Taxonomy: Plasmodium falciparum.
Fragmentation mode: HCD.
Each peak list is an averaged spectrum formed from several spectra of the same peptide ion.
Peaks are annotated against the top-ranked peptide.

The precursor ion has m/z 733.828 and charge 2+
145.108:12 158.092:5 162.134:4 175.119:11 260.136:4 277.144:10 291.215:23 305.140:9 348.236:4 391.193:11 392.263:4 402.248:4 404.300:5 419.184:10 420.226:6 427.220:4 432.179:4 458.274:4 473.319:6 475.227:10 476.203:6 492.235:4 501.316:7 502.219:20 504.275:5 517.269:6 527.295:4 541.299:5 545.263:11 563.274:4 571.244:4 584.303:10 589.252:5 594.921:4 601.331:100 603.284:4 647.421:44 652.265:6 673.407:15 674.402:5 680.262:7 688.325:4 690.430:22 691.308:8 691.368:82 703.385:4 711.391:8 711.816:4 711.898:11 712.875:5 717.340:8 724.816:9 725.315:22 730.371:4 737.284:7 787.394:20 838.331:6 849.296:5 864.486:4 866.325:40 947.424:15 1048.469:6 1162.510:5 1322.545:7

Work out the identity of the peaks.
601.331: y5
866.325: b6
725.315: prec-NH3²⁺
502.219: b3-H2O
787.394: y7
947.424: y8
145.108: tag ion
391.193: y3
175.119: y1
277.144: a1
419.184: b2
584.303: y5-NH3
724.816: prec-H2O²⁺
305.140: b1
737.284: b5
680.262: b4
1048.469: y9
652.265: a4
838.331: a6
1162.510: y10
158.092: y1-NH3
849.296: b6-NH3
504.275: y4
427.220: int(PITD)
730.371: y6
492.235: a3

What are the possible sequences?
(itraq4)-C(cam)NTC(cam)GEPITDR (confident, 99%)

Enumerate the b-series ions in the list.
b1, b2, b4, b5 and b6.

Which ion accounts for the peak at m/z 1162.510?
The m/z 1162.510 peak is y10, meaning the last 10 residues (NTCGEPITDR), charge 1+.

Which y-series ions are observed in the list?
y1, y3, y4, y5, y6, y7, y8, y9 and y10.